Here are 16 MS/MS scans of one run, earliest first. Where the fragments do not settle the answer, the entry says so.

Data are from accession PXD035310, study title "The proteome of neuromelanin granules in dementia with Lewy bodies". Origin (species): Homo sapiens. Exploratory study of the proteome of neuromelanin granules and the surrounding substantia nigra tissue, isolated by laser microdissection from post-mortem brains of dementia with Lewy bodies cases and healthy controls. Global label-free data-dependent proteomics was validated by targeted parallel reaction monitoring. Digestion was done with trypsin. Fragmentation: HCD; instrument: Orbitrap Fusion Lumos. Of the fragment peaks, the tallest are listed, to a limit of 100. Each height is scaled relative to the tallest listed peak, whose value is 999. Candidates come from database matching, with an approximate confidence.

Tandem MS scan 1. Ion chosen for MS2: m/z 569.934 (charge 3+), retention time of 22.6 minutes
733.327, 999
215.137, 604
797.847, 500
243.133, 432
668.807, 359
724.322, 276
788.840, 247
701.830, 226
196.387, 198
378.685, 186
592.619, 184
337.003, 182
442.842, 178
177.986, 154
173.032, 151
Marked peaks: 668.807 y11^2+, 733.327 y12^2+ +E, 797.847 y13^2+ +E, 243.133 b2 +LE, 724.322 y12-H2O^2+, 788.840 y13-H2O^2+, 215.137 a2
Suggested sequence: LEEEGQSLK(cam)DEM(ox)AR - unlikely; else LEEEGQSLKD(cam)EM(ox)AR - unlikely; else LEEEGQSLKDE(cam)M(ox)AR - unlikely; else LEEE(cam)GQSLKDEM(ox)AR - unlikely
Positional isomers that this scan does not fully resolve.

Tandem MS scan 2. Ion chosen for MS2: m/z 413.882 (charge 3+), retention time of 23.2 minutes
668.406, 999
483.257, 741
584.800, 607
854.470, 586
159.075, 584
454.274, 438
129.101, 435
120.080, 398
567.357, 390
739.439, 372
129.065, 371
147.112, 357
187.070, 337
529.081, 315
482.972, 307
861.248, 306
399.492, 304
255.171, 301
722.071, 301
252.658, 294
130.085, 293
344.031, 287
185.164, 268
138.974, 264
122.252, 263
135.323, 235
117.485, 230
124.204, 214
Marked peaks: 147.112 y1 +K, 454.274 y3 +H(cam)L, 567.357 y4 +I, 668.406 y5 +T, 739.439 y6 +A, 854.470 y7 +D, 584.800 y10^2+ +GEQ, 129.065 b2 +AG, 129.101 y1-H2O, 130.085 y1-NH3, 483.257 y8-NH3^2+, 159.075 internal GE-CO, 187.070 internal GE
Suggested sequence: AGEQDATIH(cam)LK - likely

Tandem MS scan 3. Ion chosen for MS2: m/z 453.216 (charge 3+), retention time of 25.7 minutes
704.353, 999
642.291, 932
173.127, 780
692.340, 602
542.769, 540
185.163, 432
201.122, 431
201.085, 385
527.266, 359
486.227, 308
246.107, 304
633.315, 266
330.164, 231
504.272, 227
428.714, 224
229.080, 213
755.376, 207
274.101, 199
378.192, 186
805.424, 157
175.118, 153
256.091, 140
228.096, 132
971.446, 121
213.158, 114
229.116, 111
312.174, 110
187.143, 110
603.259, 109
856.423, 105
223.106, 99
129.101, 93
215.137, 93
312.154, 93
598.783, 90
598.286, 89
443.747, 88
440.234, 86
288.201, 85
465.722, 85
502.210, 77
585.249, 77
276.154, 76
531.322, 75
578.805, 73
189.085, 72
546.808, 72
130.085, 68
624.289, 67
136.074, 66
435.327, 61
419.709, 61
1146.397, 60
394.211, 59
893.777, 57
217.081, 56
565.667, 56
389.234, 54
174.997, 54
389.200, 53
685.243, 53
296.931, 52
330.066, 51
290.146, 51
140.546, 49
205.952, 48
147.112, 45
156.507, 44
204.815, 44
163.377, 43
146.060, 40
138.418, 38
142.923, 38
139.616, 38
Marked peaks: 175.118 y1 +R, 312.174 y2 +H, 440.234 y3 +Q, 527.266 y4 +S, 642.291 y5 +D, 755.376 y6 +I, 378.192 y6^2+, 856.423 y7 +T, 428.714 y7^2+, 971.446 y8 +D, 486.227 y8^2+, 542.769 y9^2+ +L, 274.101 b2 +(cam)-SE, 502.210 b4 +LD, 603.259 b5 +T, 419.709 y7-H2O^2+, 598.286 y10-H2O^2+, 598.783 y10-NH3^2+, 256.091 b2-H2O, 585.249 b5-H2O, 246.107 a2, 312.154 internal LDT-H2O, 330.164 internal LDT
Suggested sequence: (cam)-SELDTIDSQHR - likely

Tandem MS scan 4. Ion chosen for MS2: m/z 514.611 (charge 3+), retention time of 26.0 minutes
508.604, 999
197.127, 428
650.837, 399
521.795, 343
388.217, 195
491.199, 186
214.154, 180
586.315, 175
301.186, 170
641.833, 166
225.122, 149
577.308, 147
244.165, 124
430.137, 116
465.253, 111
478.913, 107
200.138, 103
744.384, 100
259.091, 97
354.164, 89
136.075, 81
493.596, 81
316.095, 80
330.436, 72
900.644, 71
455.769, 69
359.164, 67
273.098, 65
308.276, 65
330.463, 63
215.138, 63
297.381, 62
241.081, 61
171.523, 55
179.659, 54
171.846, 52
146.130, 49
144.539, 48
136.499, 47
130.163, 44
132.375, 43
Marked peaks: 301.186 y2 +PK(cam), 388.217 y3 +S, 744.384 y6 +QEV, 465.253 y8^2+ +KG, 521.795 y9^2+ +L, 586.315 y10^2+ +E, 650.837 y11^2+ +E, 577.308 y10-H2O^2+, 641.833 y11-H2O^2+, 225.122 b2-NH3, 354.164 b3-NH3, 214.154 a2, 508.604 p-H2O^3+, 241.081 internal EE-H2O, 259.091 internal EE
Suggested sequence: QIEELKGQEVSPK(cam) - possible; else QIEELK(cam)GQEVSPK - unlikely
Positional isomers that this scan does not fully resolve.

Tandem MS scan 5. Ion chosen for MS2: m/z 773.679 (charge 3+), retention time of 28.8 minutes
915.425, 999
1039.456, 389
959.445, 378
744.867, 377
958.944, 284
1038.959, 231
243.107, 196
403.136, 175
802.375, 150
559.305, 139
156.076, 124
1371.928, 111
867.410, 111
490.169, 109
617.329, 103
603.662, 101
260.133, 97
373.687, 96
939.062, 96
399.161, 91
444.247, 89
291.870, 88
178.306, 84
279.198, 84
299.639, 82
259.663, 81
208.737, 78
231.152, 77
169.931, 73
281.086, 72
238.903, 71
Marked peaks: 559.305 y5, 744.867 y13^2+, 802.375 y14^2+ +D, 915.425 y16^2+ +PE, 958.944 y17^2+ +S, 1038.959 y18^2+ +C(cam), 243.107 b2 +(cam)-AN, 403.136 b3 +C(cam), 490.169 b4 +S, 444.247 y4-H2O, 959.445 y17^2+ M+1, 1039.456 y18^2+ M+1
Suggested sequence: (cam)-ANC(cam)SPEDPC(cam)QETVSKPEVSK - unlikely

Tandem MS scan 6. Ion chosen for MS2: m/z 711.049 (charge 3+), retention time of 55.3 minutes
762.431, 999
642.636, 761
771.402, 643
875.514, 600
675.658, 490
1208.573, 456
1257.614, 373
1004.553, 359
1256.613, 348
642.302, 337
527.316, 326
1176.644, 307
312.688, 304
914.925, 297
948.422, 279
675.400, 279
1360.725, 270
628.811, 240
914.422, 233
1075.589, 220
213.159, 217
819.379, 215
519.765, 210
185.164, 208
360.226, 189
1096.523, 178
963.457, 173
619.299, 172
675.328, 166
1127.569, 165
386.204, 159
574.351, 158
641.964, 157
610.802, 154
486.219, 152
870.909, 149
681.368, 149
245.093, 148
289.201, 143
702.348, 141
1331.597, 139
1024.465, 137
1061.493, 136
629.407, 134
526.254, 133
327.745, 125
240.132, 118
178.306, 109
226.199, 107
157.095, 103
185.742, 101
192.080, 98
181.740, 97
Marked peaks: 574.351 y6, 675.400 y7 +T, 762.431 y8 +S, 875.514 y9 +I, 1004.553 y10 +E, 1075.589 y11 +A, 1176.644 y12 +T, 1360.725 y14 +PS, 527.316 b4, 312.688 b5^2+ +P, 771.402 b6 +M(ox), 386.204 b6^2+, 1127.569 b10, 1256.613 b11 +E, 628.811 b11^2+, 519.765 b9-H2O^2+, 185.164 internal VL-CO, 213.159 internal VL, 245.093 internal PM(ox), 486.219 internal PSTAE, 1257.614 b11 M+1
Suggested sequence: (cam)-KVLEPM(ox)PSTAEISTSGAVLK - unlikely; else K(cam)VLEPM(ox)PSTAEISTSGAVLK - unlikely; else KVLE(cam)PM(ox)PSTAEISTSGAVLK - unlikely
Positional isomers that this scan does not fully resolve.

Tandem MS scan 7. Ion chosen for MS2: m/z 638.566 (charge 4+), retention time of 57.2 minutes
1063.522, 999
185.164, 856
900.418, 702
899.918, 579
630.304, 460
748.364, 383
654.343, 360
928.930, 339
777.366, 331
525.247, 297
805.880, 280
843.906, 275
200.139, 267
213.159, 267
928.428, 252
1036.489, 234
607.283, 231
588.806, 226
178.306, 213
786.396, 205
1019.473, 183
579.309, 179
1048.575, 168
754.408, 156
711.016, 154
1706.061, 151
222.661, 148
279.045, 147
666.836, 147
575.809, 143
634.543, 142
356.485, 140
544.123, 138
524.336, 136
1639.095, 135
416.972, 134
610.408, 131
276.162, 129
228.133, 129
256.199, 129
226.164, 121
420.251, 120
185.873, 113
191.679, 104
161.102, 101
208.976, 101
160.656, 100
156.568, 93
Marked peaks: 222.661 y4^2+, 666.836 y12^2+, 748.364 y13^2+ +Y, 805.880 y14^2+ +D, 899.918 y16^2+ +ST, 928.428 y17^2+ +G, 579.309 b5-H2O, 900.418 y16^2+ M+1, 928.930 y17^2+ M+1
Suggested sequence: EKEPIVGSTDYGK(cam)DEDSAEALLK - unlikely; else EKEPIVGSTDYGKDEDSAE(cam)ALLK - unlikely; else EKEPIVGSTDYGKDED(cam)SAEALLK - unlikely; else EKEPIVGSTDYGKD(cam)EDSAEALLK - unlikely
Positional isomers that this scan does not fully resolve.

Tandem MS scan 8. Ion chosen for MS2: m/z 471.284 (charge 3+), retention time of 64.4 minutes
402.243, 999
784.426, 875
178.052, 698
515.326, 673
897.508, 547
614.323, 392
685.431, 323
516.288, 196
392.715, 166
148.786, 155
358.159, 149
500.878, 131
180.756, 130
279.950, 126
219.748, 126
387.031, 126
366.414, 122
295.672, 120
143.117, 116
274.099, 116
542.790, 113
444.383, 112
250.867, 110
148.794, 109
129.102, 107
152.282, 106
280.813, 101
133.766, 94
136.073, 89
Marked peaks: 402.243 y4, 515.326 y5 +I, 685.431 y7 +GI, 614.323 b5, 784.426 b7 +LG, 392.715 b7^2+, 897.508 b8 +I, 143.117 a1
Suggested sequence: (cam)-IRGETLGIIGLGR - unlikely; else IRGE(cam)TLGIIGLGR - unlikely
Positional isomers that this scan does not fully resolve.

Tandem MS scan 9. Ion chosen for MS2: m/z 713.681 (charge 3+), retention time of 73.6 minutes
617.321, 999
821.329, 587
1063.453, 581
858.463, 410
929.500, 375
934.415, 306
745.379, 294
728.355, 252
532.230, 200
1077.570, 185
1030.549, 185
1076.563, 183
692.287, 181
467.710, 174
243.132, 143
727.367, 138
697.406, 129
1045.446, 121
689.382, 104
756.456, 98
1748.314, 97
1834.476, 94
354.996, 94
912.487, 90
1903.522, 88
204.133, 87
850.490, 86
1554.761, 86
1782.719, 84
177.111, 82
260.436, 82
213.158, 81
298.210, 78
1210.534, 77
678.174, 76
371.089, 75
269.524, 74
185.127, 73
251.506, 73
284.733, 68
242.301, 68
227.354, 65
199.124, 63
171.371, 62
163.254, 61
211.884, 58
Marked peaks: 204.133 y2 +GK, 617.321 y6, 745.379 y7 +Q, 858.463 y8 +I, 929.500 y9 +A, 1076.563 y10 +F, 692.287 b6, 821.329 b7 +E, 934.415 b8 +L, 1063.453 b9 +E, 727.367 y7-H2O, 728.355 y7-NH3, 1045.446 b9-H2O, 185.127 internal AI, 243.132 internal EL, 1077.570 y10 M+1
Suggested sequence: (cam)-VTTM(ox)DAELEFAIQPNTTGK - likely

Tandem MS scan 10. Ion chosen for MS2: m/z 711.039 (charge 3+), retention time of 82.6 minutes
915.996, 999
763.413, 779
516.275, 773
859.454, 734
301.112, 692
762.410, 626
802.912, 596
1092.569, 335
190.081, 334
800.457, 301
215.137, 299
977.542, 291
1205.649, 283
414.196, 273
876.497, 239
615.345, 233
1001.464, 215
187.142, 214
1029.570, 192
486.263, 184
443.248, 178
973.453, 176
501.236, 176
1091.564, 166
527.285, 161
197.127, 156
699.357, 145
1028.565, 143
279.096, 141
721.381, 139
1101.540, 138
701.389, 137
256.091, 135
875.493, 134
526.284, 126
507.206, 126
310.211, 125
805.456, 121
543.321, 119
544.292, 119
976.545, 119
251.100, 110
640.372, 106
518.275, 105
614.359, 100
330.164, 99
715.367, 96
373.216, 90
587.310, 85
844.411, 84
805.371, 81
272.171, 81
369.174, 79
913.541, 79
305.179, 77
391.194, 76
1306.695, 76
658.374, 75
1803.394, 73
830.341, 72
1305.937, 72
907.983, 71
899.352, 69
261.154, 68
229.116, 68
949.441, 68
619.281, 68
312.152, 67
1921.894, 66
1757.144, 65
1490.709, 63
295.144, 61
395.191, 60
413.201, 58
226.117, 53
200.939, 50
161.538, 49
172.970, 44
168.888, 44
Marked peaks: 261.154 y2 +NK, 486.263 y4 +PQ, 587.310 y5 +T, 715.367 y6 +Q, 844.411 y7 +E, 973.453 y8 +E, 1101.540 y9 +K, 721.381 y12^2+ +NLL, 802.912 y13^2+ +Y, 859.454 y14^2+ +I, 915.996 y15^2+ +L, 301.112 b2 +(cam)-DQ, 414.196 b3 +L, 391.194 internal IYN
Suggested sequence: (cam)-DQLIYNLLKEEQTPQNK - possible; else D(cam)QLIYNLLKEEQTPQNK - unlikely
Positional isomers that this scan does not fully resolve.

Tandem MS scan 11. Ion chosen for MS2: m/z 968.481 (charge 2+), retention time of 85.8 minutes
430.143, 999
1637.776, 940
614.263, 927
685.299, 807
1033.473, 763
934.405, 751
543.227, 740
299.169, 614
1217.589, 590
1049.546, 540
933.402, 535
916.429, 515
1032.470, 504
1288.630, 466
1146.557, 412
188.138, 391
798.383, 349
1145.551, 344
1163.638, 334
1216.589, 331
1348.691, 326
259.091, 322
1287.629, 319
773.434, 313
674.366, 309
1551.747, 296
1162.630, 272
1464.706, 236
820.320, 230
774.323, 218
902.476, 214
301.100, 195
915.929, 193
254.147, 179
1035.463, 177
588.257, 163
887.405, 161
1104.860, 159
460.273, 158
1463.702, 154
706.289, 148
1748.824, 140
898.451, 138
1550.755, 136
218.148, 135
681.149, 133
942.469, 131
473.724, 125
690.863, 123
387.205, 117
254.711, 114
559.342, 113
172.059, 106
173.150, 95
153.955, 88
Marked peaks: 218.148 y2 +AK, 460.273 y4 +EI, 559.342 y5 +V, 674.366 y6 +D, 773.434 y7 +V, 902.476 y8 +E, 1049.546 y9 +F, 1162.630 y10 +I, 1348.691 y12 +GE, 1463.702 y13 +D, 1550.755 y14 +S, 1637.776 y15 +S, 299.169 b2 +(cam)-LQ, 588.257 b5 +SSD, 774.323 b7 +GE, 887.405 b8 +I, 1748.824 y16-NH3, 1163.638 y10 M+1, 1464.706 y13 M+1
Suggested sequence: (cam)-LQSSDGEIFEVDVEIAK - likely

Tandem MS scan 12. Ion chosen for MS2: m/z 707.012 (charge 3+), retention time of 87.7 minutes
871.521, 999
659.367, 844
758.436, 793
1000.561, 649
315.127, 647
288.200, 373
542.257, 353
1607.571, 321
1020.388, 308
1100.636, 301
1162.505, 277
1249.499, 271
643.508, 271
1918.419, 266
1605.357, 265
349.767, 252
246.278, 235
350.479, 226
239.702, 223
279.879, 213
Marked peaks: 288.200 y2 +IR, 659.367 y5 +ELE, 758.436 y6 +V, 871.521 y7 +L, 1000.561 y8 +E, 315.127 b3 +(cam)-ADA, 542.257 b5 +VQ, 1020.388 b9
Suggested sequence: (cam)-ADAVQDSEM(ox)VELVELEIR - possible

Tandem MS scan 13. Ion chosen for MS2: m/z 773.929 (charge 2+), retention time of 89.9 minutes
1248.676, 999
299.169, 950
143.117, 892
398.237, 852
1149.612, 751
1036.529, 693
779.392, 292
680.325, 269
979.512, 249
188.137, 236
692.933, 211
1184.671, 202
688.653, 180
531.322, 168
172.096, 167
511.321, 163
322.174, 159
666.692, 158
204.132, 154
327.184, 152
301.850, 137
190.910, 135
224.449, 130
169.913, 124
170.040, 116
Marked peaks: 204.132 y2 +GK, 680.325 y6, 779.392 y7 +V, 979.512 y9 +SL, 1036.529 y10 +G, 1149.612 y11 +L, 1248.676 y12 +V, 299.169 b2 +(cam)-IQ, 398.237 b3 +V, 511.321 b4 +L, 143.117 a1
Suggested sequence: (cam)-IQVLGSLVSLEM(ox)GK - likely

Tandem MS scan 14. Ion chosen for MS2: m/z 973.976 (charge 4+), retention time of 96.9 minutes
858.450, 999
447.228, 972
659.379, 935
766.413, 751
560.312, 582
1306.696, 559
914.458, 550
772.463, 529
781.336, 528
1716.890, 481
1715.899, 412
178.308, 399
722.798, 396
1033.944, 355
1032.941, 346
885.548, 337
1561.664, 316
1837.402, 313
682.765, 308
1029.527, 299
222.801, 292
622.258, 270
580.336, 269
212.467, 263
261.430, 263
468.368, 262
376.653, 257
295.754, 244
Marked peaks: 447.228 y4, 560.312 y5 +L, 659.379 y6 +V, 772.463 y7 +I, 885.548 y8 +L, 1306.696 y12, 766.413 y14^2+ +PQ, 1715.899 y16 +PS, 858.450 y16^2+, 622.258 b5, 1561.664 b14, 781.336 b14^2+, 1032.941 b19^2+, 722.798 b13-H2O^2+, 1716.890 y16 M+1
Suggested sequence: VMDM(diox)LHSM(ox)GPDTVVITSSDLPSPQGSNYLIVLGSQR - unlikely; else VM(diox)DMLHSM(ox)GPDTVVITSSDLPSPQGSNYLIVLGSQR - unlikely
Positional isomers that this scan does not fully resolve.

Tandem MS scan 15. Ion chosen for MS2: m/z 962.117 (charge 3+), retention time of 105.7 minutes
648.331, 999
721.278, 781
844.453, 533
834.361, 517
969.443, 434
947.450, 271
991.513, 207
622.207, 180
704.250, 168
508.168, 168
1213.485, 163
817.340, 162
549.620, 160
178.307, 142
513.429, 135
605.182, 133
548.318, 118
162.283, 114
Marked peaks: 648.331 y5, 844.453 y7 +PV, 991.513 y8 +F, 969.443 y17^2+, 508.168 b4, 622.207 b5 +N, 721.278 b6 +V, 834.361 b7 +L, 947.450 b8 +I, 605.182 b5-NH3, 704.250 b6-NH3, 817.340 b7-NH3
Suggested sequence: (cam)-SSEM(ox)NVLIPTEGGDFNEFPVPEQFK - unlikely; else SSE(cam)M(ox)NVLIPTEGGDFNEFPVPEQFK - unlikely
Positional isomers that this scan does not fully resolve.

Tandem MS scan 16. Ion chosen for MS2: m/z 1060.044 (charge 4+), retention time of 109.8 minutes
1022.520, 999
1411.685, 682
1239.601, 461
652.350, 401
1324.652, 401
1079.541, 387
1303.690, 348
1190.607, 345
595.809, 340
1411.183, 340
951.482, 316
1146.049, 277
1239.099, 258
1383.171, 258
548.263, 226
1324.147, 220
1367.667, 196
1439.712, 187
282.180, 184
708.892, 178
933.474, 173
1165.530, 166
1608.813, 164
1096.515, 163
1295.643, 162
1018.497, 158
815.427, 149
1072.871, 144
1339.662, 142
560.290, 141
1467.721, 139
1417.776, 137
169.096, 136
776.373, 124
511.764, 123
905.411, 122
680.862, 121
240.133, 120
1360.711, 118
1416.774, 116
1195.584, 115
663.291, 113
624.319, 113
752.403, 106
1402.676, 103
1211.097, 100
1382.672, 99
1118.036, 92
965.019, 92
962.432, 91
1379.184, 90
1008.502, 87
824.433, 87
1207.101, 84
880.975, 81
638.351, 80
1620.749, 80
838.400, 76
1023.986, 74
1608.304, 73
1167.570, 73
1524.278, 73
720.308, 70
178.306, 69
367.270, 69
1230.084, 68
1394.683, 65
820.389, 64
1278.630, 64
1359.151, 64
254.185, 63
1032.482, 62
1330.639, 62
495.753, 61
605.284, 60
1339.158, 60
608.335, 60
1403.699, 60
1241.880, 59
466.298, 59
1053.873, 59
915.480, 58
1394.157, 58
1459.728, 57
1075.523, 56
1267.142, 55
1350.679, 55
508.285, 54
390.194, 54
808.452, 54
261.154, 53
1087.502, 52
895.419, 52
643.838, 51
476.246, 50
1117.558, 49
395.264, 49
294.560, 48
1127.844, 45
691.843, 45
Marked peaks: 261.154 y2 +NK, 390.194 y3 +E, 548.263 y5 +GT, 663.291 y6 +D, 776.373 y7 +L, 905.411 y8 +E, 1018.497 y9 +L, 1165.530 y10 +M(ox), 1096.515 y18^2+, 1146.049 y19^2+ +V, 1195.584 y20^2+ +V, 1239.099 y21^2+ +S, 1295.643 y22^2+ +L, 1324.147 y23^2+ +G, 1367.667 y24^2+ +S, 1411.183 y25^2+ +S, 1467.721 y26^2+ +I, 1524.278 y27^2+ +L, 1608.304 y29^2+ +PA, 838.400 b8, 951.482 b9 +I, 476.246 b9^2+, 1022.520 b10 +A, 511.764 b10^2+, 560.290 b11^2+ +P, 1190.607 b12 +A, 595.809 b12^2+, 1303.690 b13 +L, 652.350 b13^2+, 1416.774 b14 +I, 708.892 b14^2+, 752.403 b15^2+ +S, 824.433 b17^2+ +SG, 880.975 b18^2+ +L, 1087.502 y18-H2O^2+, 1207.101 y21-CH4SO^2+, 1230.084 y21-H2O^2+, 1359.151 y24-NH3^2+, 1379.184 y25-CH4SO^2+, 1402.676 y25-NH3^2+, 820.389 b8-H2O, 933.474 b9-H2O, 643.838 b13-NH3^2+, 815.427 b17-H2O^2+, 915.480 b19-H2O^2+, 965.019 b20-H2O^2+, 169.096 internal AP, 240.133 internal APA, 282.180 internal IAP, 395.264 internal PALI, 1239.601 y21^2+ M+1, 1324.652 y23^2+ M+1, 1411.685 y25^2+ M+1, 1417.776 b14 M+1, 1608.813 y29^2+ M+1
Suggested sequence: AVDHINSTIAPALISSGLSVVEQEK(cam)LDNLM(ox)LELDGTENK - unlikely; else AVDHINSTIAPALISSGLSVVE(cam)QEKLDNLM(ox)LELDGTENK - unlikely; else AVDHINSTIAPALISSGLSVVEQE(cam)KLDNLM(ox)LELDGTENK - unlikely; else AVDHINSTIAPALISSGLSVVEQEKLD(cam)NLM(ox)LELDGTENK - unlikely
Positional isomers that this scan does not fully resolve.